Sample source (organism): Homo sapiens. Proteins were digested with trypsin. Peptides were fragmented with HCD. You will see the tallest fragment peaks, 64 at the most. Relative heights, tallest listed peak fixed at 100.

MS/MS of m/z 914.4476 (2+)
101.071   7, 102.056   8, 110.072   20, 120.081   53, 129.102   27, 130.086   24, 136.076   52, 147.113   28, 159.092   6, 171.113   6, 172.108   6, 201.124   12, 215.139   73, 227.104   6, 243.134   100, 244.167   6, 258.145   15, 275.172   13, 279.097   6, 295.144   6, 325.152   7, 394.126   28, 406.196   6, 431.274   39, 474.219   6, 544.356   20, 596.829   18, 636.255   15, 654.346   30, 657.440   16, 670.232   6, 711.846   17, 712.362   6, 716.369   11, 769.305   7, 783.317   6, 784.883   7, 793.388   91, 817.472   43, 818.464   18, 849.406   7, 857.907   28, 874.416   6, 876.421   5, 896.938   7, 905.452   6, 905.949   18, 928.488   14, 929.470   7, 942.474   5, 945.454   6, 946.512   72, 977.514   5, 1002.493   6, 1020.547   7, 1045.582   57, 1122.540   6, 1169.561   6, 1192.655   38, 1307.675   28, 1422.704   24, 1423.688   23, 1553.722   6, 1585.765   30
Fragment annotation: 101.07 Q immonium; 102.06 E immonium; 120.08 F immonium; 129.10 y(1)-H2O; 130.09 y(1)-NH3; 136.08 Y immonium; 147.11 y(1); 215.14 a(2); 243.13 b(2); 258.15 y(2)-NH3; 275.17 y(2); 279.10 internal YD; 394.13 internal YDD; 406.20 b(3); 431.27 y(3); 544.36 y(4); 596.83 y(9)++; 636.26 b(5); 654.35 y(10)++; 657.44 y(5); 783.32 b(6); 784.88 y(12)-NH3++; 793.39 y(12)++; 817.47 y(6); 857.91 y(13)++; 905.45 precursor-H2O++; 946.51 y(7); 1045.58 y(8); 1192.66 y(9); 1307.68 y(10); 1422.70 y(11); 1553.72 b(12); 1585.77 y(12)
Assignment: IEYDDFVEC(cam)LLRQK
Estimated confidence: 99%
PTMs: carbamidomethylation on C9 | Elemental formula: C81H126N20O26S | Monoisotopic mass: 1826.8873 Da | Mass error: -3.6 ppm | Neutral mass: 1826.881 Da